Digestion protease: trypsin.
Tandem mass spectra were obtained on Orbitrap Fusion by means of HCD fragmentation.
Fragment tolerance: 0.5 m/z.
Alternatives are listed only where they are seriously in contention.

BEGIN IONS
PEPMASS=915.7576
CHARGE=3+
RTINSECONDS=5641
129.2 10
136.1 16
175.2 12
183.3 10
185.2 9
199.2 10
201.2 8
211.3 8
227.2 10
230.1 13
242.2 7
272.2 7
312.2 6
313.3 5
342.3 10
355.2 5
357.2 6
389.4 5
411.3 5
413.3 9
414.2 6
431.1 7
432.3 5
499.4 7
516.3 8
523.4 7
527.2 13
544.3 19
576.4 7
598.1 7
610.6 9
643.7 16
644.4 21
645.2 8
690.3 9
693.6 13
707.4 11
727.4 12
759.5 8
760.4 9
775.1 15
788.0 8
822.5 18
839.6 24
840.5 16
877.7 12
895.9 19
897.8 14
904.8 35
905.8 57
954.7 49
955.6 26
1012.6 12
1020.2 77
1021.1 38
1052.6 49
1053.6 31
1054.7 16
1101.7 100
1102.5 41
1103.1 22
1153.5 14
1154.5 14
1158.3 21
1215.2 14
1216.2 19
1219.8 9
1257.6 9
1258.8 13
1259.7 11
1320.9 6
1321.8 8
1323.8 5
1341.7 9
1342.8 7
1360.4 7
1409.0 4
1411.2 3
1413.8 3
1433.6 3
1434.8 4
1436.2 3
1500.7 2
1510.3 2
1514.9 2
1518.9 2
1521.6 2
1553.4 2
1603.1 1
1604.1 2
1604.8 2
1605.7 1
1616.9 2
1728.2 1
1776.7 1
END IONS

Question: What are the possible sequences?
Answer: {"DNSNLYMVMEYVPGGEMFSHLRR": "99%"}

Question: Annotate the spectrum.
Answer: immonium Y at 136.1, y1 at 175.2, b2 at 230.1, b4-H2O at 413.3, b4 at 431.1, a5 at 516.3, b5-NH3 at 527.2, b5 at 544.3, y11^2 at 643.7, b6-NH3 at 690.3, y12^2 at 693.6, b6 at 707.4, y13^2 at 775.1, y14^2 or y21^3 at 839.6, y22^3 at 877.7, y15-H2O^2 at 895.9, y15^2 at 904.8, y16^2 at 954.7, y17^2 at 1020.2, y18^2 at 1101.7, y19^2 at 1158.3, y20^2 at 1215.2, y21^2 at 1258.8, b11 at 1360.4

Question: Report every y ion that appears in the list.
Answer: y1, y11, y12, y13, y15, y16, y17, y18, y19, y20, y21 and y22.

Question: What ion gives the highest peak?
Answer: That's y18^2 at m/z 1101.7, in other words the last 18 residues (YMVMEYVPGGEMFSHLRR), charge 2+.